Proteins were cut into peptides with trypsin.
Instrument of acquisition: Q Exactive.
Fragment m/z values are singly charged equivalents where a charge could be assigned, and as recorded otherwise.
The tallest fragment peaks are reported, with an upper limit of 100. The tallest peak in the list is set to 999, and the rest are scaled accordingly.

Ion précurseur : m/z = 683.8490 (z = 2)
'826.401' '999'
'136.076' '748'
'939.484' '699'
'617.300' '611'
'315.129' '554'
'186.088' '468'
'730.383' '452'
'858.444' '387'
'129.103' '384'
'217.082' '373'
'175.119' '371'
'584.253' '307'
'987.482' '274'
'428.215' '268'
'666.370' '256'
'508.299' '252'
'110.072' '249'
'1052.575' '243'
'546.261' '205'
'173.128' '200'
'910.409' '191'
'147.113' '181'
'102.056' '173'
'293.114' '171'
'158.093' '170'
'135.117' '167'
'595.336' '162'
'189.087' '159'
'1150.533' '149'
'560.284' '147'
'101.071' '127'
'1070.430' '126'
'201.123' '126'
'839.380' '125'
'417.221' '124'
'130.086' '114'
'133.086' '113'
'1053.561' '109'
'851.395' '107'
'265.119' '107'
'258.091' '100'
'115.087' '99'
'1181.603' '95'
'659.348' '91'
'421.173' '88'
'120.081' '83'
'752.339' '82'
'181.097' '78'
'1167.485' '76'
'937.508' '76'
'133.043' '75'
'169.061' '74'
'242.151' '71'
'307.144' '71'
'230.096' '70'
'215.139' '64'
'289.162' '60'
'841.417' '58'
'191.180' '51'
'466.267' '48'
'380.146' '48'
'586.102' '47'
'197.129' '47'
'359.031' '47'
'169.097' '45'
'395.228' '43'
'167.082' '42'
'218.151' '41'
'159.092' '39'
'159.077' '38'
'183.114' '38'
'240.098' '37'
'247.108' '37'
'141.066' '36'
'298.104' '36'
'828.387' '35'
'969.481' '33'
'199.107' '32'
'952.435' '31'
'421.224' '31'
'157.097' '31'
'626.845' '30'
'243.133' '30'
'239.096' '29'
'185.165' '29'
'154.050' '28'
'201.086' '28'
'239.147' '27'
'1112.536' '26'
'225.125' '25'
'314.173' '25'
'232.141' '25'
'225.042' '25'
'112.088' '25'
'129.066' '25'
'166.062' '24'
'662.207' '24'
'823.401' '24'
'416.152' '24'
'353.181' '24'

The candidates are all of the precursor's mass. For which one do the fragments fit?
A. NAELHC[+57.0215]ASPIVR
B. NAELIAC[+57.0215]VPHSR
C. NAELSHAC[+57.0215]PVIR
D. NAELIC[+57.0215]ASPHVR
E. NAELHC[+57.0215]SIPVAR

D, namely NAELIC[+57.0215]ASPHVR.

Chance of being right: 0.99
Matched peaks:
- 102.056: imm E
- 110.072: imm H
- 112.088: imm R-NH3
- 133.043: imm C(cam)
- 158.093: a2
- 169.061: b2-NH3
- 175.119: y1
- 186.088: b2
- 298.104: b3-NH3
- 314.173: int(AEL)
- 315.129: b3
- 421.224: int(SPHV)
- 428.215: b4
- 508.299: y4
- 595.336: y5
- 666.370: y6
- 826.401: y7
- 939.484: y8
- 1052.575: y9
- 1181.603: y10